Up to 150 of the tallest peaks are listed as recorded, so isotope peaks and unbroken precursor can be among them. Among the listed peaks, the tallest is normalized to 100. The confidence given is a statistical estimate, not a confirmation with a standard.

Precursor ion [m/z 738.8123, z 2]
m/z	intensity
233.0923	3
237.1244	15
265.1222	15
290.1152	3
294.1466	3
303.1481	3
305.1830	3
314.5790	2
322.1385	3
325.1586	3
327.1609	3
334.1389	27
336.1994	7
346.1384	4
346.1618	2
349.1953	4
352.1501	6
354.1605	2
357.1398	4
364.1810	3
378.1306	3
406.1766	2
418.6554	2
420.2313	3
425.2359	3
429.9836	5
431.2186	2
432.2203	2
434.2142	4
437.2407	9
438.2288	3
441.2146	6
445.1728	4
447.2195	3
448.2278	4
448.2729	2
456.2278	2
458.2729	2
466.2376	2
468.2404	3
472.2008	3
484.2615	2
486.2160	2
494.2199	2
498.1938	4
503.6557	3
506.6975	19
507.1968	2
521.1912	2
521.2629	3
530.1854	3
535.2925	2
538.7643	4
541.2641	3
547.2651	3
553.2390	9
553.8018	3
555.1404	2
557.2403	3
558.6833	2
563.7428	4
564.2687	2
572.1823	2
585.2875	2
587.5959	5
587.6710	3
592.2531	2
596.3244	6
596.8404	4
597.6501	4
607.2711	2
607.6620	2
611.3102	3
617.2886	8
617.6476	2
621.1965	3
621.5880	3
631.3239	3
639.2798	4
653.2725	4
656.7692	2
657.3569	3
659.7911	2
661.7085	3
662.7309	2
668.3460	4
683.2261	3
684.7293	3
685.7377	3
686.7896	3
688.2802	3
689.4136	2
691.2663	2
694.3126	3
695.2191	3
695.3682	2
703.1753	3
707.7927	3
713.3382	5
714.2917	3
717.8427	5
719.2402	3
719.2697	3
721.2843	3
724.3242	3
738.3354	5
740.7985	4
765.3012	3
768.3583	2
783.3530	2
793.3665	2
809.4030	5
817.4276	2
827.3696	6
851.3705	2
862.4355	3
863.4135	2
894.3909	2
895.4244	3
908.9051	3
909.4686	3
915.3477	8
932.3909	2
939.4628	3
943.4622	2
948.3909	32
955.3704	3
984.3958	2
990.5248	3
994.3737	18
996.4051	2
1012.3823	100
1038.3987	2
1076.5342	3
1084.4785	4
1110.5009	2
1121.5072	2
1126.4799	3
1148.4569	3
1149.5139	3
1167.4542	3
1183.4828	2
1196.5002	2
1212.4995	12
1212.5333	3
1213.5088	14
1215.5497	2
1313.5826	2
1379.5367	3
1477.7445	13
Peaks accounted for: 237.1244 (a2), 265.1222 (b2), 294.1466 (y2), 334.1389 (b3-H2O), 352.1501 (b3), 378.1306 (internal DDF), 441.2146 (y3), 447.2195 (b4-H2O), 498.1938 (y8-NH3^2), 506.6975 (y8^2), 507.1968 (y8^2 13C), 572.1823 (internal PEDDD), 607.2711 (y5-CH4SO), 653.2725 (y5-H2O), 688.2802 (y11^2), 915.3477 (y7), 948.3909 (y8-CH4SO), 994.3737 (y8-H2O), 1012.3823 (y8), 1183.4828 (b10), 1212.4995 (y10), 1213.5088 (y10 13C)
Proposed sequence: TYSLPEDDDFM[Oxidation]K
Confidence: 99%
Lower-ranked matches: n/a
PTMs: oxidation on M11; Molecular formula: C64H93N13O25S; Theoretical neutral mass: 1475.6126 Da; Explained intensity: 43%; Backbone bonds with an ion: 7 of 11; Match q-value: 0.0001; Species: Bos taurus; Neutral mass: 1475.610 Da

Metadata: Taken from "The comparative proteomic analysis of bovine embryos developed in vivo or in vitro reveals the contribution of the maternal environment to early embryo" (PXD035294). Sample: Bos taurus. Experimental condition: material: pool of 4 embryos; time: 8-12 cell stage. The digest was prepared with trypsin. Source instrument: timsTOF.